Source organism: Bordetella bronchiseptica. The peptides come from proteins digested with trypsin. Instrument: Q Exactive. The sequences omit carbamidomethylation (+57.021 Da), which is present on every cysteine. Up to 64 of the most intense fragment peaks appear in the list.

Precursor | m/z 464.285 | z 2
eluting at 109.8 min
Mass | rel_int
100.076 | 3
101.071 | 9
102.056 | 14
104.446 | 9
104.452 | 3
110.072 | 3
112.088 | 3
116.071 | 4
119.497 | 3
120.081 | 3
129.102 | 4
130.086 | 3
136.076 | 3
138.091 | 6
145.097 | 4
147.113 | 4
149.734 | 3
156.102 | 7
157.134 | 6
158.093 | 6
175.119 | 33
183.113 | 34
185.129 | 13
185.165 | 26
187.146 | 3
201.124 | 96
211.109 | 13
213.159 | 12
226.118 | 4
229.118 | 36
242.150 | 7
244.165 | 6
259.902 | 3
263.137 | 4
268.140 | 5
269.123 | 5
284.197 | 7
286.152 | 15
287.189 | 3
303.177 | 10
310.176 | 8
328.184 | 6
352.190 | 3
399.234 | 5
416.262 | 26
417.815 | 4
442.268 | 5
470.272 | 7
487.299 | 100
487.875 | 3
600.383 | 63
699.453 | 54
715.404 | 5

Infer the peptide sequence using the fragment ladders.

Precursor (2+) at m/z 464.285: neutral mass 926.555 Da.

From a start of water plus a proton (19.018), the y ions read from the C-terminal end:
y1 175.119: +156.101 = R
y2 303.177: +128.058 = Q
y3 416.262: +113.085 = L/I
y4 487.299: +71.037 = A
y5 600.383: +113.084 = L/I
y6 699.453: +99.070 = V
Remainder from the last y ion to MH+: 228.11 = tentatively D + L/I, or E + V, or M + P, order unknown

b series, read from the N-terminus, starting from a proton (1.007):
b2 229.118: +228.111 = tentatively D + L/I, or E + V, or M + P, order unknown
b3 328.184: +99.066 = V

Sequence with mass gaps: <228.111>VLALQR. I and L are not distinguished.

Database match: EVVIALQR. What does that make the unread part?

228.111: EV, 228.111 by calculation
Calculated mass 926.555 Da; observed 926.555 Da.

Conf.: confident, 99%
Peak labels: 101.071 Imm-Q | 102.056 a1 | 112.088 Imm-R-NH3 | 157.134 int. IA-CO | 158.093 y1-NH3 | 175.119 y1 | 185.129 int. IA | 185.165 int. VI-CO | 201.124 a2 | 211.109 b2-H2O | 213.159 int. VI | 229.118 b2 | 242.150 int. LQ | 284.197 int. VIA | 286.152 y2-NH3 | 303.177 y2 | 310.176 b3-H2O | 328.184 b3 | 399.234 y3-NH3 | 416.262 y3 | 470.272 y4-NH3 | 487.299 y4 | 600.383 y5 | 699.453 y6